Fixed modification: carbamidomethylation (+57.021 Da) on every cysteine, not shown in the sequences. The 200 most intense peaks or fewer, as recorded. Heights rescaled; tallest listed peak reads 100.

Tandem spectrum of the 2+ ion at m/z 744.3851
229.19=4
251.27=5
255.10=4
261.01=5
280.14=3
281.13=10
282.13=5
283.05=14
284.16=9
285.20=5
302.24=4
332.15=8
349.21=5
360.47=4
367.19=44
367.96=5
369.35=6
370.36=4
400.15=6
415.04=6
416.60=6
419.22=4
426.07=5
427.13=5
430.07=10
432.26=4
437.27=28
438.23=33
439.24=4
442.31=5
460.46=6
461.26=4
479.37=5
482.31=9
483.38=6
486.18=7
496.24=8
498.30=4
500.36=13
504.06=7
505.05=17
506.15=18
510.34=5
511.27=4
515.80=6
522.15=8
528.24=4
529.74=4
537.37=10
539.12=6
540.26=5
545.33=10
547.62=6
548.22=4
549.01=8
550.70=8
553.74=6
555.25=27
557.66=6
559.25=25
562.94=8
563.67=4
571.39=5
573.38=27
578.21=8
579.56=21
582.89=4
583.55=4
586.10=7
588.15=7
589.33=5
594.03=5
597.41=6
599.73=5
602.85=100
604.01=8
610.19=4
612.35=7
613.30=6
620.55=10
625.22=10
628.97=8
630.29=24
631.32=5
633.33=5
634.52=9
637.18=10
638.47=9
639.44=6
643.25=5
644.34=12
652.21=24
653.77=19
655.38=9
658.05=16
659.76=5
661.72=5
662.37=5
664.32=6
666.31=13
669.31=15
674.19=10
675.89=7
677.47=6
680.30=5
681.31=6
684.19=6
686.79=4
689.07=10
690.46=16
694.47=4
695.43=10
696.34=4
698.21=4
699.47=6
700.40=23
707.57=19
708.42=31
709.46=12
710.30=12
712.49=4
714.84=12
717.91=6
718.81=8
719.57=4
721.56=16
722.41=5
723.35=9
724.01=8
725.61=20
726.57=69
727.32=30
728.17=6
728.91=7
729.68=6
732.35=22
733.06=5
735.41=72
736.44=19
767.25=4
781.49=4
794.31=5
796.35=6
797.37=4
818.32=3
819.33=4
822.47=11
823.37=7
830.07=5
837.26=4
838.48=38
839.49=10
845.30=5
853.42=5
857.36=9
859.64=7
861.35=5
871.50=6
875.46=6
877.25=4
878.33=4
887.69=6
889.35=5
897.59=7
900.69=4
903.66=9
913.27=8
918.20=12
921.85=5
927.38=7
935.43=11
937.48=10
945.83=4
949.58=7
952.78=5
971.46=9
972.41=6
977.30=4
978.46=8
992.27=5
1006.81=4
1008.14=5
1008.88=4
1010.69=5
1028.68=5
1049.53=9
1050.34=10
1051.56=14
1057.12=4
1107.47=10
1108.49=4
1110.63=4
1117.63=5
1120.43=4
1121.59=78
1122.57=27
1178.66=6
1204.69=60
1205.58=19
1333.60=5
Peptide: SPVPEGVRLADGPGH (near certain, 99%)
PTMs: none | Formula: C64H102N20O21 | Theoretical neutral mass: 1486.7528 Da | Precursor mass error: +1.9 ppm | Matched intensity: 23% | Bond coverage: 6 of 14 | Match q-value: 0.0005 | Protein match: CD5 antigen-like (CD5L, O43866) | Position in protein: 132-146 | Protein's organism: Homo sapiens | Precursor neutral mass: 1486.756 Da | Termini: one end was not made by the enzyme
Peaks accounted for:
367.19,y(4)
482.31,y(5) or a(5)
510.34,b(5)
602.85,y(12)++
666.31,y(7) or b(7)
735.41,parent-H2O++
822.47,y(8) or b(8)
935.43,b(9)
1107.47,y(11)
1108.49,y(11) M+1
1121.59,b(11)
1122.57,b(11) M+1
1178.66,b(12)
1204.69,y(12)
1205.58,y(12) M+1

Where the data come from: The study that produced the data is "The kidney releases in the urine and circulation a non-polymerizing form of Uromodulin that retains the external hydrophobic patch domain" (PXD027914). Species: Homo sapiens. Sample details: method: Orbitrap Fusion Lumos, chymotrypsin digest, CID. The digestion used chymotrypsin. Fragment ions were generated by CID. Fragment tolerance: 0.5 m/z.